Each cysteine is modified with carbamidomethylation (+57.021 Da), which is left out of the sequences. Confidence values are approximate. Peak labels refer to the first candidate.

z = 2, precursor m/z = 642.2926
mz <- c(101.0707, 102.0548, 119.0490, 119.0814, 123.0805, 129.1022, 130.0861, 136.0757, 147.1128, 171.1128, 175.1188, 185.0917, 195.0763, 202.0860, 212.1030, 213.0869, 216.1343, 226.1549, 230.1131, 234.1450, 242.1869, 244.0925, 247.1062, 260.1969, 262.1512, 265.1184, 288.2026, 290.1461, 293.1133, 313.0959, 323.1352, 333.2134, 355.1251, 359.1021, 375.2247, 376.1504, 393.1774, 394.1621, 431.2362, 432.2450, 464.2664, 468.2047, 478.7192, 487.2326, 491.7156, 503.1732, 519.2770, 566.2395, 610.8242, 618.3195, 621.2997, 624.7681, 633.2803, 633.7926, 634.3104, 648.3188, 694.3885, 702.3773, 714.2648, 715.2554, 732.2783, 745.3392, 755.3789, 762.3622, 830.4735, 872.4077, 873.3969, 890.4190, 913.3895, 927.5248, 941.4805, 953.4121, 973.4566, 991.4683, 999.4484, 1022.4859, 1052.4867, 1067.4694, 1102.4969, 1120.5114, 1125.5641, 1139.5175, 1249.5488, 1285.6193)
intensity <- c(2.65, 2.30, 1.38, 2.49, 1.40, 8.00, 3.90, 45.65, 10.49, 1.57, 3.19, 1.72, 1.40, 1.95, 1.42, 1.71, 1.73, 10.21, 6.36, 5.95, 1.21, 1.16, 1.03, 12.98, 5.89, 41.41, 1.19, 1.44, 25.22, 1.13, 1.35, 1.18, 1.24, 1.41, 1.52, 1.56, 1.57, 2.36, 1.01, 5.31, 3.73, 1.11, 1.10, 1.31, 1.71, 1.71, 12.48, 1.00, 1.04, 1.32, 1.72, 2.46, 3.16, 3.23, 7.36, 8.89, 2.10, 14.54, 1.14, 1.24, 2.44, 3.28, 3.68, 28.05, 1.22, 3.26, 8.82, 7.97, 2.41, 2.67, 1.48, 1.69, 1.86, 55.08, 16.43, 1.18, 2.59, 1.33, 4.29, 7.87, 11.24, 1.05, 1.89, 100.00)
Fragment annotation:
y1 147.1128
y2 260.1969
y3 375.2247
y4 432.2450
y5 519.2770
y6 648.3188
y7 762.3622
y8 890.4190
y9 991.4683
y10 1120.5114
b2 293.1133
b3 394.1621
y1-H2O 129.1022
y1-NH3 130.0861
y2-H2O 242.1869
y7-NH3 745.3392
y8-H2O 872.4077
y8-NH3 873.3969
y9-H2O 973.4566
y9-H2O++ 487.2326
y10-H2O 1102.4969
b3-H2O 376.1504
a2 265.1184
precursor-H2O++ 633.2803
internal-TQ-H2O 212.1030
internal-TQ 230.1131
internal-NE 244.0925
Q immonium 101.0707
E immonium 102.0548
Y immonium 136.0757
Putative peptide: YETQNESGDLK
Chance of being right: 99%
Modified residues: none
Monoisotopic mass: 1282.5677 Da
Error: +2.3 ppm
Intensity explained: 56%
Bonds covered: 10 of 10
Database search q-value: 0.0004
Precursor neutral mass: 1282.571 Da
Order not shown by the fragments: none

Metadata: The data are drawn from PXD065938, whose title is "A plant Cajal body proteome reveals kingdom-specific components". The material is from Nicotiana benthamiana. Sample conditions: material: leaf nuclear fractions and isolated Cajal bodies; extract: fluorescence-activated sorted nuclei and particles, crosslink reversed; method: label-free, Orbitrap Exploris 480, top20 HCD; pooled peak list. The peptides result from digestion with trypsin. Fragment peaks have been charge-reduced to 1+ wherever their charge could be determined.